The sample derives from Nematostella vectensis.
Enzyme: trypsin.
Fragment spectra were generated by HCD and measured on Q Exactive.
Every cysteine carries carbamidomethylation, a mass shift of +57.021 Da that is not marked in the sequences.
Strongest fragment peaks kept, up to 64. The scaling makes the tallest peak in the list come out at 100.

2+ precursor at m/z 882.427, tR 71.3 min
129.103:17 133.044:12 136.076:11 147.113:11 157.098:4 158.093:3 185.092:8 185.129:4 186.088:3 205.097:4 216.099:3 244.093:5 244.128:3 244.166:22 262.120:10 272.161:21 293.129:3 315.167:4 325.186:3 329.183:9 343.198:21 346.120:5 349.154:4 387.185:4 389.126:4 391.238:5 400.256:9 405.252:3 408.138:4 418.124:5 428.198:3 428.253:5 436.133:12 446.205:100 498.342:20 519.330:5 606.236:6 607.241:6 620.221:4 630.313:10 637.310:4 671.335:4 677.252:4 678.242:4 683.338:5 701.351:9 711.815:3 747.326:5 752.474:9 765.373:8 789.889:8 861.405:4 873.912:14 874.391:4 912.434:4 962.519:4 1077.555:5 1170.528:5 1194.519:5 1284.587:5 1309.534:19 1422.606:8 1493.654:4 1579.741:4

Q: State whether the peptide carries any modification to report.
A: No, nothing to report.

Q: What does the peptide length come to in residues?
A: 16 residues long.

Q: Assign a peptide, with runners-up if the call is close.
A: NACNNLDSGALDKFPK 99%

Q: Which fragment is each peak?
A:
* 147.113 = y1
* 244.166 = y2
* 391.238 = y3
* 519.330 = y4
* 962.519 = y9
* 1077.555 = y10
* 789.889 = y14++
* 186.088 = b2
* 346.120 = b3
* 129.103 = y1-H2O
* 701.351 = y13-NH3++
* 158.093 = a2
* 873.912 = p-NH3++
* 133.044 = imm(C(cam))

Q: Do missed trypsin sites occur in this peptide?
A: 1; cleavage was missed after K13.

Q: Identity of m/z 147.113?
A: m/z 147.113 is identified as y1, representing the last residue (K), charge 1+.

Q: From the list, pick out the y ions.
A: y1, y2, y3, y4, y9, y10 and y14.